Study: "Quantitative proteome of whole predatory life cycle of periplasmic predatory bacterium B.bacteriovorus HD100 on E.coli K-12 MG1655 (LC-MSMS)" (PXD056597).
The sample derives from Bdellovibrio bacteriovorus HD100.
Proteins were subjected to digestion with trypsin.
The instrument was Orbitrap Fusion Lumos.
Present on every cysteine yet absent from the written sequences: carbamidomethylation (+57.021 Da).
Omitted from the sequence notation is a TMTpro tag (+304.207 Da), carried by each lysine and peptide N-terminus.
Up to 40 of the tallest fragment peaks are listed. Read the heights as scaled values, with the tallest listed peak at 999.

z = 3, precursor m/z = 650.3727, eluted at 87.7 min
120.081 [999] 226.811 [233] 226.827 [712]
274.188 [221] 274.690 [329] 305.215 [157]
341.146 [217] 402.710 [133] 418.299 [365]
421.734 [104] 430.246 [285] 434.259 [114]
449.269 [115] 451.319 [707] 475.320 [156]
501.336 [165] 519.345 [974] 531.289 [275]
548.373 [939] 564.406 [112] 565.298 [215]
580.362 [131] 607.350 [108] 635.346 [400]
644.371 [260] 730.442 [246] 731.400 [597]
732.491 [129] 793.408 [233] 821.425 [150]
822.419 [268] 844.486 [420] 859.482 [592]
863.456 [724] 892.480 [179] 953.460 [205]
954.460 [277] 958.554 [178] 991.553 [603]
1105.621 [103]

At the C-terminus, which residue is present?
That is arginine (R).

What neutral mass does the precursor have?
First m/z − 1.00728, then × 3: 1948.096 Da.

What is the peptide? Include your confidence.
LTPNEVFLSIQEVR [99%]

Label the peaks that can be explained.
274.188 → y2
531.289 → y4
644.371 → y5
731.400 → y6
844.486 → y7
991.553 → y8
418.299 → b1
519.345 → b2
730.442 → b4
859.482 → b5
958.554 → b6
1105.621 → b7
501.336 → b2-H2O
341.146 → int. PNE
120.081 → immonium F
305.215 → cleaved tag

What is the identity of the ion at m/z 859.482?
m/z 859.482: b5, the first 5 residues (LTPNE), charge 1+.

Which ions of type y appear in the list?
y2, y4, y5, y6, y7 and y8.

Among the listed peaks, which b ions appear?
b1, b2, b4, b5, b6 and b7.